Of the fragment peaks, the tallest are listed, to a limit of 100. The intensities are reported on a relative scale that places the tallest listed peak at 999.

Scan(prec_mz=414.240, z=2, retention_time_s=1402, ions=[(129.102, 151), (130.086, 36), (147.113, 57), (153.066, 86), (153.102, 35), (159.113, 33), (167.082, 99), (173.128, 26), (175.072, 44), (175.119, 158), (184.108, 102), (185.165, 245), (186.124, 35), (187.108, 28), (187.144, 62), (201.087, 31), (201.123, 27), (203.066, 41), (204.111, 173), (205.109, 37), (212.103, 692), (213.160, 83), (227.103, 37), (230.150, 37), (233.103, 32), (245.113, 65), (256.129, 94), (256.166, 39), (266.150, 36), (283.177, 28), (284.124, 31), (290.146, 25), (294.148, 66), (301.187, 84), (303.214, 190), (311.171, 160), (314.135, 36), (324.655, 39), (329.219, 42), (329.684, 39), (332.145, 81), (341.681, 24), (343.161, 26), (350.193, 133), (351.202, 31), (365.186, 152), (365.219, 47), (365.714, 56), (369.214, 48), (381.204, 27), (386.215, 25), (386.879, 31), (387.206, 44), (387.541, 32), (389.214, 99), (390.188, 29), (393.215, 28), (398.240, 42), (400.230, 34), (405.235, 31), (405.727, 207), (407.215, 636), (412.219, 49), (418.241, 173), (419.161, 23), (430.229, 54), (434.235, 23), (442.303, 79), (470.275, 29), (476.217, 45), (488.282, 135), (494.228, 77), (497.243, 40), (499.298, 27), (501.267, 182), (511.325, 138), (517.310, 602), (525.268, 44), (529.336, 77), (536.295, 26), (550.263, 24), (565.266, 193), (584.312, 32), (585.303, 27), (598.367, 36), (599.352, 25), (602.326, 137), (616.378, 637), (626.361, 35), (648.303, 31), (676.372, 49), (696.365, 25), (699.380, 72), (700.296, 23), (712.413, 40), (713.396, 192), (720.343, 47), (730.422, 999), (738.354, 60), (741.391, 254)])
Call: PNVVDRK
How sure: 99%
Other possibilities: none close
Modified residues: none; Molecular formula: C35H62N12O11; Matched intensity: 46%; Source protein: ATP synthase subunit alpha (atpA, Q3ZZT9); Location: 134-140; Taxon: Dehalococcoides mccartyi; Measured neutral mass: 826.465 Da
Annotated peaks:
129.10  y1-H2O
130.09  y1-NH3
147.11  y1
184.11  a2
212.10  b2
283.18  a3
294.15  b3-NH3
303.21  y2
311.17  b3
365.71  y6²⁺
393.22  b4-NH3
400.23  y3-H2O
405.24  parent-H2O²⁺
405.73  parent-NH3²⁺
418.24  y3
470.28  internal VVDR
499.30  y4-H2O
517.31  y4
525.27  b5
598.37  y5-H2O
599.35  y5-NH3
616.38  y5
712.41  y6-H2O
713.40  y6-NH3
730.42  y6

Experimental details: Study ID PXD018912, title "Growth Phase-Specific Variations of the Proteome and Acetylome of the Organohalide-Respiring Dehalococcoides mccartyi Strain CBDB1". Species of origin: Dehalococcoides mccartyi CBDB1. Conditions of this sample: strain: CBDB1; material: cells; medium: carbonate-buffered synthetic medium with acetate, hydrogen and 1,2,3-trichlorobenzene. The protease here was trypsin.